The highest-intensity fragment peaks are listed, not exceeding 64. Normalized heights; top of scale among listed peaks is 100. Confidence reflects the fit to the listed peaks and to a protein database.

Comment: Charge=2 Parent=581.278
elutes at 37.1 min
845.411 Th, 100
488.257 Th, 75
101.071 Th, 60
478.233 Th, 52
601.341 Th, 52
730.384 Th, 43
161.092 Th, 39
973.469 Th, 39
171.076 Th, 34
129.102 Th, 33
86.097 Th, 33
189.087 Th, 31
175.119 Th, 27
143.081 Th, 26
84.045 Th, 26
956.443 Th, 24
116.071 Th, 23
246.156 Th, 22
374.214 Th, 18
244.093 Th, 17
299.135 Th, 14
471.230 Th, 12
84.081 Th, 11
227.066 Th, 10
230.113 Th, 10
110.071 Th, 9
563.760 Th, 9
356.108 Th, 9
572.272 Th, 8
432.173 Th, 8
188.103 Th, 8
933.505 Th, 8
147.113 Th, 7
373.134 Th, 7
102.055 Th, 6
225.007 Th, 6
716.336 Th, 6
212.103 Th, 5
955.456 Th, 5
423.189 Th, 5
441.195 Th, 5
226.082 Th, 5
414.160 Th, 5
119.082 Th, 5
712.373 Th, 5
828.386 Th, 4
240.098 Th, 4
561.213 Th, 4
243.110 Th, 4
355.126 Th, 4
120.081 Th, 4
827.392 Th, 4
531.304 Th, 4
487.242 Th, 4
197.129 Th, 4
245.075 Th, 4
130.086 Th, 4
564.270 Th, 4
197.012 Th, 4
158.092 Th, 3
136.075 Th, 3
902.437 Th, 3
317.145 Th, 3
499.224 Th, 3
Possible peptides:
1. STQDEINQAR: near certain
PTMs: none
Bond coverage: 8 of 9
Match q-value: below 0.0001
Protein: Epidermal growth factor receptor substrate 15-like 1 (EPS15L1, Q9UBC2)
Measured neutral mass: 1160.541 Da
Peak assignments:
175.119: y1 +R
246.156: y2 +A
374.214: y3 +Q
488.257: y4 +N
601.341: y5 +I
730.384: y6 +E
845.411: y7 +D
973.469: y8 +Q
487.242: y8++
189.087: b2 +ST
317.145: b3 +Q
432.173: b4 +D
561.213: b5 +E
158.092: y1-NH3
471.230: y4-NH3
712.373: y6-H2O
827.392: y7-H2O
828.386: y7-NH3
955.456: y8-H2O
956.443: y8-NH3
478.233: y8-H2O++
171.076: b2-H2O
299.135: b3-H2O
414.160: b4-H2O
161.092: a2
572.272: prec-H2O++
212.103: int. TQ-H2O
227.066: int. DE-H2O
230.113: int. TQ
243.110: int. NQ
244.093: int. QD
245.075: int. DE
355.126: int. QDE-H2O
373.134: int. QDE
84.045: immonium E-H2O
86.097: immonium L/I
101.071: immonium Q
102.055: immonium E

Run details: The study covers Homo sapiens and Mus musculus. Enzyme used for proteolysis: trypsin. Mass spectrometer used: Q Exactive.